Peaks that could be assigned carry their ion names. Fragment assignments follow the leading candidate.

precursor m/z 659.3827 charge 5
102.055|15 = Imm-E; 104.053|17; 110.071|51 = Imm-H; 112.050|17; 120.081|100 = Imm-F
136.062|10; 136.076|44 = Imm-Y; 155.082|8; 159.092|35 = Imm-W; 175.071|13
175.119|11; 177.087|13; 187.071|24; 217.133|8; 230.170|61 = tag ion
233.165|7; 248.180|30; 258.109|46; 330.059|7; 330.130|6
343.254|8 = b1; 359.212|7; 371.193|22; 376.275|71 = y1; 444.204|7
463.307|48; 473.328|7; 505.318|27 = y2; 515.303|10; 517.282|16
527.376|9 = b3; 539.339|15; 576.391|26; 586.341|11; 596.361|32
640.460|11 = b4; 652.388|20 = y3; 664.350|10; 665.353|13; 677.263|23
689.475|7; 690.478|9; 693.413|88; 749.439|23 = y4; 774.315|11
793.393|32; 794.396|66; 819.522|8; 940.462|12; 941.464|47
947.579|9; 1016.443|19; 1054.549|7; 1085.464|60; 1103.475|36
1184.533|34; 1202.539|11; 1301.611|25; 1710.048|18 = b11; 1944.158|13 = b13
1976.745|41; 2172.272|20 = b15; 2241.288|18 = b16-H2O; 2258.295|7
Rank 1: [TMT6plex]-LLALYNQGHIK[TMT6plex]PHIDSVWPFEK[TMT6plex]
Match probability: 90%
Chemical formula: C148[13C]12H245N34[15N]3O37
Monoisotopic mass: 3291.8741 Da
Error: +0.9 ppm
From protein: Synaptic vesicle membrane protein VAT-1 homolog (VAT1, Q99536)
Position in protein: 345-366
Species: Homo sapiens
Observed mass: 3291.877 Da
Residues the ladder does not order: L2-A3, Y5-K11, P12-H13, I14-D15, S16-W18

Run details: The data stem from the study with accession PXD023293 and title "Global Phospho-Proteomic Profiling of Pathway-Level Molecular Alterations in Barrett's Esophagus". The sample originates from Homo sapiens. The proteins had been digested by trypsin. Which instrument? Q Exactive HF-X. Peaks come from MaxQuant's processed lists, in which most multiply charged fragments are given as 1+.